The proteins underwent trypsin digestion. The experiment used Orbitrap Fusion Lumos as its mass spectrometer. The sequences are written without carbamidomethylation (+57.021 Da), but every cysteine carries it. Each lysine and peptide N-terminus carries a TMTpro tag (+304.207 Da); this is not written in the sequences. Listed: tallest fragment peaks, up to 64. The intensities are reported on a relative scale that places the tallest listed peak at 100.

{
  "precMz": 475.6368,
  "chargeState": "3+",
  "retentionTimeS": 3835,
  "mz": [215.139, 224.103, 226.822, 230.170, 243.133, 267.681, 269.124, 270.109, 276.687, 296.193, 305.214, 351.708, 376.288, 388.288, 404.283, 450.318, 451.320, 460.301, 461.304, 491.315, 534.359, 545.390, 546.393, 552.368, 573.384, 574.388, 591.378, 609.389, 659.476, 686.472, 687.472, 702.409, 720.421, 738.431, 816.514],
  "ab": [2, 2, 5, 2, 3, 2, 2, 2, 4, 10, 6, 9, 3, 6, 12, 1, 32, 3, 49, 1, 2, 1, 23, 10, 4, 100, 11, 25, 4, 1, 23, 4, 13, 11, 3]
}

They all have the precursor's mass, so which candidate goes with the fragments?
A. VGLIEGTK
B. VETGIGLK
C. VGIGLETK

It's A: VGLIEGTK. In terms of matched b and y ions, the counts are 10 for A, 2 for B and 6 for C.

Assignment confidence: almost certain, 99%
Fragment matches: 215.139 [internal-IE-CO] | 243.133 [internal-IE] | 267.681 [y(2)-H2O++] | 276.687 [y(2)++] | 296.193 [y(3)-H2O++] | 305.214 [intact tag] | 376.288 [a(1)] | 404.283 [b(1)] | 451.320 [y(1)] | 461.304 [b(2)] | 534.359 [y(2)-H2O] | 546.393 [a(3)] | 552.368 [y(2)] | 574.388 [b(3)] | 591.378 [y(3)-H2O] | 609.389 [y(3)] | 659.476 [a(4)] | 687.472 [b(4)] | 720.421 [y(4)-H2O] | 738.431 [y(4)] | 816.514 [b(5)]